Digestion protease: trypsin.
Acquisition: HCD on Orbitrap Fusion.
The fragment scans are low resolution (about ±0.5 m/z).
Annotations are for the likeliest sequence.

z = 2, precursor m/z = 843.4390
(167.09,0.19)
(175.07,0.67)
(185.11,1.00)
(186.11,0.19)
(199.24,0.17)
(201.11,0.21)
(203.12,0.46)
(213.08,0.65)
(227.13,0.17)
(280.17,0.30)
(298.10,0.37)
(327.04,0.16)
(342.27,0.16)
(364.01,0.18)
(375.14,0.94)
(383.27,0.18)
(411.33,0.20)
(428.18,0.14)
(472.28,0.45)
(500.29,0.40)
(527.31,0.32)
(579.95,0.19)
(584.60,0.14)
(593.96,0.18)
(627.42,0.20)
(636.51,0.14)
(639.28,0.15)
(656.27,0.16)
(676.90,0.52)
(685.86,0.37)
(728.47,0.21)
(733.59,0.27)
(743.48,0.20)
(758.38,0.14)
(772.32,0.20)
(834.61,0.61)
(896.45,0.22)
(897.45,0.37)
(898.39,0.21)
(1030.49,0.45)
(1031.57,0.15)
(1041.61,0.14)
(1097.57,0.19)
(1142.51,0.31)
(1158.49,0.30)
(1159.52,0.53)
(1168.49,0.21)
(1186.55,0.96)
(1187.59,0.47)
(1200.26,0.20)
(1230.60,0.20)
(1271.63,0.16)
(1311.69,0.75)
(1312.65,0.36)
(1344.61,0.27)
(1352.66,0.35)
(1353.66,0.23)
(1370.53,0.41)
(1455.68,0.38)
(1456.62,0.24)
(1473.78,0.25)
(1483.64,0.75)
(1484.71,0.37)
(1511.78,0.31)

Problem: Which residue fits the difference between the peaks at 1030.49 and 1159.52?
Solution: The residue mass of glutamate (E) is 129.04, which matches the gap of 129.03.

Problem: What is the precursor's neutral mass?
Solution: Mass (neutral) 1684.863 Da, computed as (m/z − 1.00728) × 2.

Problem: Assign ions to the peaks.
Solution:
203.12 → y2 +IA
500.29 → y5 +PSI
1030.49 → y10
1159.52 → y11 +E
1230.60 → y12 +A
1344.61 → y13 +N
1473.78 → y14 +E
213.08 → b2 +VL
342.27 → b3 +E
527.31 → b5 +NA
656.27 → b6 +E
1186.55 → b11
593.96 → b11++
1370.53 → b13 +PS
685.86 → b13++
1483.64 → b14 +I
298.10 → y3-H2O
728.47 → y14-H2O++
639.28 → b6-NH3
1168.49 → b11-H2O
185.11 → a2
428.18 → a4
1158.49 → a11
834.61 → p-H2O++
1031.57 → y10 M+1
1187.59 → b11 M+1
1484.71 → b14 M+1

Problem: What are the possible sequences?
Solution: {"VLENAEGDRTTPSIIA": 0.99}

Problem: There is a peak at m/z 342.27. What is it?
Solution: At m/z 342.27: b3, corresponding to the first 3 residues (VLE), charge 1+.

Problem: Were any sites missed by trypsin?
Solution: 1 left uncut: after R9.

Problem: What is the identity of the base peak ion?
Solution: You are looking at a2 at m/z 185.11, which corresponds to the first 2 residues (VL), charge 1+, minus CO.